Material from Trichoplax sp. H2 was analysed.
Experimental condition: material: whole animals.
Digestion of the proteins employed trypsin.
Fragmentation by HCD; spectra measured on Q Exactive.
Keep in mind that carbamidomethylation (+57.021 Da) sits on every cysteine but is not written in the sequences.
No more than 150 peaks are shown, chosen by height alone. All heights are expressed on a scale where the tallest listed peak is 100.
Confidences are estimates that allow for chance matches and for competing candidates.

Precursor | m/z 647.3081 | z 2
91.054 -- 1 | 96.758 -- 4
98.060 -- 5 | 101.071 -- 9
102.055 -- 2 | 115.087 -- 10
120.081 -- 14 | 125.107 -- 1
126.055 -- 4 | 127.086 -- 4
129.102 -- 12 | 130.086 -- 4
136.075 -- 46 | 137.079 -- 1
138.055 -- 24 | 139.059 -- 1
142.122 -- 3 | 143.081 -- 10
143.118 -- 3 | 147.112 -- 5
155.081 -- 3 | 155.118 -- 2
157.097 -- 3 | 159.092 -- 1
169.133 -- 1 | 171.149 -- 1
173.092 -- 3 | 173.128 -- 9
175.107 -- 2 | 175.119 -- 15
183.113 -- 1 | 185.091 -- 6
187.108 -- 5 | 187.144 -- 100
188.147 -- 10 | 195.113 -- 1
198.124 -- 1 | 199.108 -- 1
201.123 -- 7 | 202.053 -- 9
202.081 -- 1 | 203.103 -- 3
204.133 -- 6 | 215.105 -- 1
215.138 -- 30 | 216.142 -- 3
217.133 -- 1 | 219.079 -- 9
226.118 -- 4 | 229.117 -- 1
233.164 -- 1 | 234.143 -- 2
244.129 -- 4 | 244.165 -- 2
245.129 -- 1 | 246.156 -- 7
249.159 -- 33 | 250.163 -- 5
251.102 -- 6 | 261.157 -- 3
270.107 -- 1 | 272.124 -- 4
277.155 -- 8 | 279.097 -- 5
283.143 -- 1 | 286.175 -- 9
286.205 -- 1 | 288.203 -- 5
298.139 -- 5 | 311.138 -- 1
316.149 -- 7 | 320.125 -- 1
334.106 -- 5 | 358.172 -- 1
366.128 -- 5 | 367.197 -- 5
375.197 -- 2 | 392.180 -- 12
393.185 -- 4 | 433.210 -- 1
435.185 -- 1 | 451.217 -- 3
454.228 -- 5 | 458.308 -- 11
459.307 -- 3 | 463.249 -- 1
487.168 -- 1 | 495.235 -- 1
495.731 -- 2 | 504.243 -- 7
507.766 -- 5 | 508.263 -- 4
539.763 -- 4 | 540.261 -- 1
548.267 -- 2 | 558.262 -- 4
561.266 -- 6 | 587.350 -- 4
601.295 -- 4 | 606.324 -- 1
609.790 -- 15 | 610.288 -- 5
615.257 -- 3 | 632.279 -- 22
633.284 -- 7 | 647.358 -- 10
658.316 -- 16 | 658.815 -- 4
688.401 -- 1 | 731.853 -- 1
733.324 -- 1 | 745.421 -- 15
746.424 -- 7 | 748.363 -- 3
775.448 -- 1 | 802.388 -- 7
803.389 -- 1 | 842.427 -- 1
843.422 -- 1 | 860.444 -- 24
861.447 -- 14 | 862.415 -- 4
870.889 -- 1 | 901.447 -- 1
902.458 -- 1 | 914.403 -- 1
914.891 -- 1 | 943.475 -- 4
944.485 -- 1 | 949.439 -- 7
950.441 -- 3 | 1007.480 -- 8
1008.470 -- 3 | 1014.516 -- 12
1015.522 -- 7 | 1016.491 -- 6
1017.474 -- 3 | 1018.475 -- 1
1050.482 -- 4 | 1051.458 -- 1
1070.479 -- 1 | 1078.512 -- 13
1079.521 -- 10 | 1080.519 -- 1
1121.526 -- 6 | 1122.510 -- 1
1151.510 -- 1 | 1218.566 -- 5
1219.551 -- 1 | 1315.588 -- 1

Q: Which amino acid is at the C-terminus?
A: K = lysine.

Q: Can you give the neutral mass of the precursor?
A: That works out to 1292.602 Da: (m/z − 1.00728) × 2.

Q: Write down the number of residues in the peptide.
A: It has 12 residues.

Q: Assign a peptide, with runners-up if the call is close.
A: AATTSNFFSYGK, probability 99%

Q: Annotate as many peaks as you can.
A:
ion	m/z
a2	115.087
imm F	120.081
y1-H2O	129.102
y1-NH3	130.086
imm Y	136.075
imm Y M+1	137.079
b2	143.081
y1	147.112
y2-NH3	187.108
y2	204.133
b3-H2O	226.118
b3	244.129
b3 M+1	245.129
y3	367.197
y4	454.228
y5	601.295
y6	748.363
y7	862.415
y8	949.439
y8 M+1	950.441
y9	1050.482
Likely interfering peptide: LSDYFPPPYKNDEEAR [z=3] - y1 175.119, b2 201.123, y2 246.156, b3 316.149, y3 375.197, y4 504.243, y9 1121.526, y10 1218.566